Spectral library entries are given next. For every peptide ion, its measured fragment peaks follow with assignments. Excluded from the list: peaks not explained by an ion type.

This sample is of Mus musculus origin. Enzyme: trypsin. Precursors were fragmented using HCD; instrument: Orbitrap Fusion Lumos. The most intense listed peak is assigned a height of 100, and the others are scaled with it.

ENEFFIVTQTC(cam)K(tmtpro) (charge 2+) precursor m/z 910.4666
120.0809 38 immonium F
226.0823 33 b(2)-H2O
233.1652 10 FI-CO internal
244.0930 38 b(2)
261.1604 12 FI internal
267.1493 13 FF-CO internal
277.1186 26 EF internal
295.1445 22 FF internal
305.2151 13 intact tag
355.1251 62 b(3)-H2O
373.1343 43 b(3)
391.1615 27 NEF internal
424.1878 11 EFF internal
451.3204 46 y(1)
502.1938 33 b(4)-H2O
503.1773 10 b(4)-NH3
520.2041 16 b(4)
611.3511 61 y(2)
650.2474 10 b(5)-NH3
667.2740 17 b(5)
712.3995 79 y(3)
823.4321 16 y(4)-NH3
840.4584 29 y(4)
923.4937 14 y(5)-H2O
941.5055 100 y(5)
1040.5742 70 y(6)
1153.6584 24 y(7)
Certainty: 99%

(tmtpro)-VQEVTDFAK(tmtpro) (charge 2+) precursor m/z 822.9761
217.0813 22 TD internal
305.2143 61 intact tag
357.1777 11 QEV internal
376.2878 44 a(1)
404.2827 100 b(1)
451.3205 68 y(1)
522.3566 35 y(2)
532.3427 31 b(2)
633.3916 11 a(3)
661.3845 81 b(3)
669.4258 69 y(3)
732.4573 20 a(4)
760.4530 66 b(4)
784.4546 18 y(4)
813.9749 9 precursor-H2O++
861.5021 21 b(5)
885.4998 44 y(5)
958.5223 9 b(6)-H2O
976.5290 82 b(6)
984.5718 20 y(6)
1095.6080 11 y(7)-H2O
1113.6141 22 y(7)
1123.5974 35 b(7)
1194.6383 32 b(8)
1223.6589 9 y(8)-H2O
1224.6442 11 y(8)-NH3
1241.6671 34 y(8)
Certainty: 99%

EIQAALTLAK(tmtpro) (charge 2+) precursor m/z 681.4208
101.0707 12 immonium Q
200.1026 12 QA internal
215.1391 21 a(2)
225.1232 9 b(2)-H2O
243.1340 7 b(2)
271.1401 12 QAA internal
305.2148 21 intact tag
353.1819 33 b(3)-H2O
371.1926 14 b(3)
424.2194 24 b(4)-H2O
442.2299 13 b(4)
451.3201 100 y(1)
495.2558 7 b(5)-H2O
513.2676 13 b(5)
522.3574 95 y(2)
635.4423 48 y(3)
709.3911 9 b(7)-H2O
736.4901 65 y(4)
849.5716 28 y(5)
920.6113 14 y(6)
991.6448 9 y(7)
Certainty: 99%

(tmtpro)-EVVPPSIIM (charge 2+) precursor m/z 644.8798
150.0580 4 y(1)
263.1421 8 y(2)
264.1340 18 PPS-H2O internal
282.1451 9 PPS internal
305.2150 3 intact tag
395.2289 6 PPSI internal
434.2560 9 b(1)
505.3308 3 a(2)
508.3148 4 PPSII internal
533.3251 27 b(2)
604.3987 5 a(3)
614.3871 2 b(3)-H2O
632.3941 100 b(3)
657.3645 5 y(6)
895.5239 9 b(6)-H2O
913.5298 11 b(6)
1026.6115 3 b(7)
Certainty: 99%

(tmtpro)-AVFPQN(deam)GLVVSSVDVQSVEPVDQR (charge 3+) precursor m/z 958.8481
175.1188 8 y(1)
226.1186 10 PQ internal
286.1510 6 y(2)-NH3
302.1348 4 SVD internal
303.1776 74 y(2)
341.1456 17 PQN(deam) internal
376.2521 12 b(1)
389.1668 4 SSVD internal
398.1672 24 PQN(deam)G internal
418.2047 6 y(3)
475.3205 35 b(2)
597.3008 6 y(5)-NH3
614.3265 44 y(5)
622.3890 100 b(3)
743.3683 16 y(6)
842.4378 7 y(7)
847.4984 7 b(5)
929.4678 16 y(8)
962.5240 9 b(6)
1019.5473 20 b(7)
1057.5275 12 y(9)
1132.6279 15 b(8)
1156.5907 8 y(10)
1231.6978 6 b(9)
1232.6991 6 b(9) isotope
1271.6224 10 y(11)
1272.6207 12 y(11) isotope
Certainty: 99%

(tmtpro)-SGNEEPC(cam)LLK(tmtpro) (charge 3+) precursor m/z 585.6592
102.0551 15 immonium E
230.0959 28 PC(cam)-CO internal
246.1277 7 C(cam)L-CO internal
258.0910 42 PC(cam) internal
274.1220 5 C(cam)L internal
305.2148 12 intact tag
371.1753 22 PC(cam)L internal
392.2465 11 b(1)
449.2690 7 b(2)
451.3204 96 y(1)
467.7899 19 y(5)++
563.3120 27 b(3)
564.4047 82 y(2)
664.3594 11 a(4)
677.4891 36 y(3)
692.3547 56 b(4)
793.4020 21 a(5)
804.3702 5 b(5)-NH3
821.3972 100 b(5)
837.5195 16 y(4)
934.5740 22 y(5)
1078.4802 8 b(7)
Certainty: 99%